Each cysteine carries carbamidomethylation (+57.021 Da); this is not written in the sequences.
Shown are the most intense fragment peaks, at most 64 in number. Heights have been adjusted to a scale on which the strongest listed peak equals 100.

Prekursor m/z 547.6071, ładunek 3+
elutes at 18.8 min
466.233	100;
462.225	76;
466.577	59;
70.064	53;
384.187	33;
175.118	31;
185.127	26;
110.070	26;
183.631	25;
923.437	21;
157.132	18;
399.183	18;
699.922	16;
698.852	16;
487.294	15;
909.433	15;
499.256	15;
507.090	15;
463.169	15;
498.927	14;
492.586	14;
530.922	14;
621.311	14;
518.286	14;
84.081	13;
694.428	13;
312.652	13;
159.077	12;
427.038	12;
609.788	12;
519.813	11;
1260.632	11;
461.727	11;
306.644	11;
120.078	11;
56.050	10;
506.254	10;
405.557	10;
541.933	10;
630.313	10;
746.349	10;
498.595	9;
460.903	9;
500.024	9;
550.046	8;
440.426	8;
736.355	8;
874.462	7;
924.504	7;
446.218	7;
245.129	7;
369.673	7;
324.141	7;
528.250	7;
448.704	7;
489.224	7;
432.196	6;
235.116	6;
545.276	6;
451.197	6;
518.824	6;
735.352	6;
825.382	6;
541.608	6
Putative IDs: {"FPHFTHENLLETR": "almost certain"}
Modified residues: none
Monoisotopic mass: 1639.8107 Da
Mass error: -6.8 ppm
Share of listed intensity explained: 26%
Bond coverage: 6 of 12
Source protein: Sodium/potassium-transporting ATPase subunit alpha (ATP1A4, A0A9L0QX34)
Position in protein: 267-279
Protein's organism: Equus caballus
Measured neutral mass: 1639.799 Da
Peak labels: immonium P (70.064); immonium H (110.070); immonium F (120.078); y1 (175.118); b2 (245.129); b5-18^2+ (306.644); b6^2+ (384.187); b7^2+ (448.704); y8^2+ (506.254); y4 (518.286); p-18^3+ (541.608); p-17^3+ (541.933); y10-18^2+ (621.311); b5 (630.313); y11^2+ (698.852); y7 (874.462)

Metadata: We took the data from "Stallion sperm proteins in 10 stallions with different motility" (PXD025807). The sample is from Equus caballus. Sample details: material: spermatozoa; method: reversed-phase UHPLC, positive ESI, Q-TOF, auto MS/MS, label-free. Enzyme: trypsin. Fragmentation: CID.